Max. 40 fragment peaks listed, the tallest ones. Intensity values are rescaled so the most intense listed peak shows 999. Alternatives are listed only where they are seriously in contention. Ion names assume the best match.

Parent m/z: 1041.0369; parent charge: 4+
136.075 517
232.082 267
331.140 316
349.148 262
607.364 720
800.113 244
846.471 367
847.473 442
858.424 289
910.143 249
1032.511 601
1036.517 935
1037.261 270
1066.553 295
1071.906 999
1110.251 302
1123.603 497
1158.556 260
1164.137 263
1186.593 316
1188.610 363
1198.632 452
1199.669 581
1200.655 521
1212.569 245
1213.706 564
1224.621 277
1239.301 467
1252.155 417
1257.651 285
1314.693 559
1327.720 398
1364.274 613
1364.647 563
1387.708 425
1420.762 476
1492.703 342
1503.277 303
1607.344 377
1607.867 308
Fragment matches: immonium Y 136.075 | b_4-H2O+ 331.140 | b_4+ 349.148 | y_11++ 607.364 | y_22+++ 800.113 | prec-H2O++++ 1036.517 | y_29+++ 1071.906 | b_12+ 1158.556 | y_21++ 1164.137 | y_22++ 1199.669 | y_11+ 1213.706 | y_24++ 1314.693 | prec+++ 1387.708 | y_26++ 1420.762 | y_29++ 1607.344
First choice: GFGSVNGSQNPLYIVDDAPFRGSLNDINPNDIKSVTVLK
Confidence in the match: weak

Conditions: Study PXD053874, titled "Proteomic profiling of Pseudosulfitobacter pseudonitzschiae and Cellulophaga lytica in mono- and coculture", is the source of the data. Species in the dataset: Cellulophaga lytica and Pseudosulfitobacter pseudonitzschiae. The sample: material: cells from agar colonies; medium: RMAR agar (1.2% agar). Digestion of the proteins employed trypsin. Acquired on Orbitrap Exploris 480 with HCD.